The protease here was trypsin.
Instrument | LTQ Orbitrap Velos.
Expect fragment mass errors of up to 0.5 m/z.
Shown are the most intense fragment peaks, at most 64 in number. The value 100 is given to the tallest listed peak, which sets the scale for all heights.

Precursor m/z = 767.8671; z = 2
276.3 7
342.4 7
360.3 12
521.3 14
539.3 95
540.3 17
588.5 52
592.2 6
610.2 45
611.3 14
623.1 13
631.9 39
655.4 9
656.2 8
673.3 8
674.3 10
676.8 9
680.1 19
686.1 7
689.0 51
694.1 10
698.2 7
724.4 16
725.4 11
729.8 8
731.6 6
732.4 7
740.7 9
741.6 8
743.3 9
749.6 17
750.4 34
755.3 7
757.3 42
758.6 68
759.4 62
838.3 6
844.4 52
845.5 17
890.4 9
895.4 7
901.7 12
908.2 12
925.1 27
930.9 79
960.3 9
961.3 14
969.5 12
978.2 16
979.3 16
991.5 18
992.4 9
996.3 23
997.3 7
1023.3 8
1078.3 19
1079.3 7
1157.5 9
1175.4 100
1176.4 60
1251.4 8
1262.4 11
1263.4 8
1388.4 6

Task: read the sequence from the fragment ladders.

Precursor at m/z 767.8671 and 2+, hence neutral mass 1533.720 Da.

y series, C-terminal end first, starting from the mass of water plus a proton (19.018):
y 539.3: +520.3 = an unassigned stretch
y 610.2: +70.9 = A
y 757.3: +147.1 = F
y 844.4: +87.1 = S
y 991.5: +147.1 = F
y 1078.3: +86.8 = S
y 1175.4: +97.1 = P
y 1262.4: +87.0 = S
Between the last y ion and the whole peptide (MH+): 272.3 = an unassigned stretch

b series, read from the N-terminus, beginning at a proton (1.007):
b 925.1: +924.1 = an unassigned stretch
b 996.3: +71.2 = A
b 1251.4: +255.1 = tentatively R + V, order unknown
b 1388.4: +137.0 = H
Remainder from the last b ion to MH+ minus water: 128.3 = K/Q

Partial sequence: [272.3]SPSFSFA[255.1]H(K/Q).

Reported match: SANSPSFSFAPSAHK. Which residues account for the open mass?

272.3: SAN, 272.112 by calculation
255.1: PSA, 255.122 by calculation
The peptide's calculated mass is 1533.721 Da.

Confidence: 99%
Peak assignments: 521.3 [y5-H2O], 539.3 [y5], 540.3 [y5 isotope], 588.5 [y11++], 592.2 [y6-H2O], 610.2 [y6], 611.3 [y6 isotope], 631.9 [y12++], 673.3 [b7-H2O], 674.3 [b7-NH3], 689.0 [y13++], 724.4 [y14++], 757.3 [y7], 758.6 [p-H2O++], 844.4 [y8], 845.5 [y8 isotope], 908.2 [b9-NH3], 925.1 [b9], 978.2 [b10-H2O], 991.5 [y9], 992.4 [y9 isotope], 996.3 [b10], 997.3 [b10 isotope], 1078.3 [y10], 1079.3 [y10 isotope], 1157.5 [y11-H2O], 1175.4 [y11], 1176.4 [y11 isotope], 1251.4 [b13], 1262.4 [y12], 1263.4 [y12 isotope], 1388.4 [b14]